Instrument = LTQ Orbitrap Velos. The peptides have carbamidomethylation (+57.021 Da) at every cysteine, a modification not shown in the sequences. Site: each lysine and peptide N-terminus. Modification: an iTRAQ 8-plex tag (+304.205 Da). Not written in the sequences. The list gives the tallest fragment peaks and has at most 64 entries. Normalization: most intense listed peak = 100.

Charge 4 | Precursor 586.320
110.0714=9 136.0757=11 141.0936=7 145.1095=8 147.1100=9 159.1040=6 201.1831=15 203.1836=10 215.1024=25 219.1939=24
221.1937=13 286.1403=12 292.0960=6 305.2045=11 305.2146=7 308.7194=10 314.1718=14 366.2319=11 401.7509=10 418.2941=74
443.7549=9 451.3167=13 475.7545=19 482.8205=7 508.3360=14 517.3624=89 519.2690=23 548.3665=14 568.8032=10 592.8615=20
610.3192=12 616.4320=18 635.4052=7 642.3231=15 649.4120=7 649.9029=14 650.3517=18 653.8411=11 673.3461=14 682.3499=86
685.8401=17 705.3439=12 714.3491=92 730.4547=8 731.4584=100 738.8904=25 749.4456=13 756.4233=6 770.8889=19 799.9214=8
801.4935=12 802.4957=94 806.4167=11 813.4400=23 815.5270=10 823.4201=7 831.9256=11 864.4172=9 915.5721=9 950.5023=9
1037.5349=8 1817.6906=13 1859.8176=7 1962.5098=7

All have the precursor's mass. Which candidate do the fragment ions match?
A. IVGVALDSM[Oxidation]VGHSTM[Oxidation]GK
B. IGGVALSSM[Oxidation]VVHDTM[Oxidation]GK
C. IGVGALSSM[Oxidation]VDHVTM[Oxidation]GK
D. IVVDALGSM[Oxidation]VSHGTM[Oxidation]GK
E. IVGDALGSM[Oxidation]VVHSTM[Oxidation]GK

Candidate D, IVVDALGSM[Oxidation]VSHGTM[Oxidation]GK. Series b and y, matched ions: 11 for A, 6 for B, 6 for C, 20 for D and 6 for E.

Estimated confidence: confident
Annotated peaks: H immonium 110.0714, internal VD 215.1024, internal VDA 286.1403, internal GSM[Oxidation] 292.0960, cleaved tag 305.2146, internal VVD 314.1718, b1 418.2941, y6-CH4SO 2+ 443.7549, y1 451.3167, y6 2+ 475.7545, y2 508.3360, b2 517.3624, y7 2+ 519.2690, y8 2+ 568.8032, y9-CH4SO 2+ 610.3192, b3 616.4320, y9 2+ 642.3231, y10-CH4SO 2+ 653.8411, y11-CH4SO 2+ 682.3499, y10 2+ 685.8401, y11-H2O 2+ 705.3439, y11 2+ 714.3491, b4 731.4584, y12-CH4SO 2+ 738.8904, y5-CH4SO 749.4456, y4 756.4233, y12 2+ 770.8889, b5 802.4957, y13 2+ 806.4167, y5 813.4400, b6 915.5721, y6 950.5023, y7 1037.5349